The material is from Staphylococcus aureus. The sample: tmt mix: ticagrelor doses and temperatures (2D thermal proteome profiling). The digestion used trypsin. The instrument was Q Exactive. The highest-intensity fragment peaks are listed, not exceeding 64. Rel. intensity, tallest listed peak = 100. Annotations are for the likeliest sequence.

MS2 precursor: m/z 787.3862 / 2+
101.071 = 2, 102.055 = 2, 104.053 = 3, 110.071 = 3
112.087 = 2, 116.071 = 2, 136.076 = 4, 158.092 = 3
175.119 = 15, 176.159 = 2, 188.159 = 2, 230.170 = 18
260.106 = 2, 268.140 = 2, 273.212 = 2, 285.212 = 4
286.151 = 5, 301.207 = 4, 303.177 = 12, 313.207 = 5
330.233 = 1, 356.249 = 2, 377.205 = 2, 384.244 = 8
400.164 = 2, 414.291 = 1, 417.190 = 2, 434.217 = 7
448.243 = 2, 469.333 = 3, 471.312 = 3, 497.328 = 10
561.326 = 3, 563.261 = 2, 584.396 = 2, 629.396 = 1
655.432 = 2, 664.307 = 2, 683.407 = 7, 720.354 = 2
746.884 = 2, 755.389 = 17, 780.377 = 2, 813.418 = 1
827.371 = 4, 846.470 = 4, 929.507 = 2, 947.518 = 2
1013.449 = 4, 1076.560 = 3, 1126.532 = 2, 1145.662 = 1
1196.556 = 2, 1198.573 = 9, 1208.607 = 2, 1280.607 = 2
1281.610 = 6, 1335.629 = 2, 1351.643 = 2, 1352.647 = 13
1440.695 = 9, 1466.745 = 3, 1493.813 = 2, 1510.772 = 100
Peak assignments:
175.12 y1
303.18 y2
434.22 y3
563.26 y4
664.31 y5
827.37 y6
1013.45 y7
1126.53 y8
377.21 b1
448.24 b2
561.33 b3
158.09 y1-NH3
286.15 y2-NH3
417.19 y3-NH3
384.24 b2-CH4SO
497.33 b3-CH4SO
683.41 b4-CH4SO
846.47 b5-CH4SO
947.52 b6-CH4SO
1076.56 b7-CH4SO
755.39 p-CH4SO++
101.07 imm(Q)
102.06 imm(E)
104.05 imm(M)
112.09 imm(R-NH3)
136.08 imm(Y)
230.17 intact tag
ID: (tmt)-M(ox)ALWYTEMQR
Conf.: near certain
Lower-ranked matches: none
Molecular formula: C67[13C]4H109N16[15N]O19S2 | Precursor mass error: -3.4 ppm | Intensity explained: 41% | Bonds covered: 9 of 9 | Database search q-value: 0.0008 | From protein: Adenylosuccinate lyase (purB, Q99SX9) | Protein's organism: Staphylococcus aureus | Observed mass: 1572.758 Da | Stretches of unproven order: none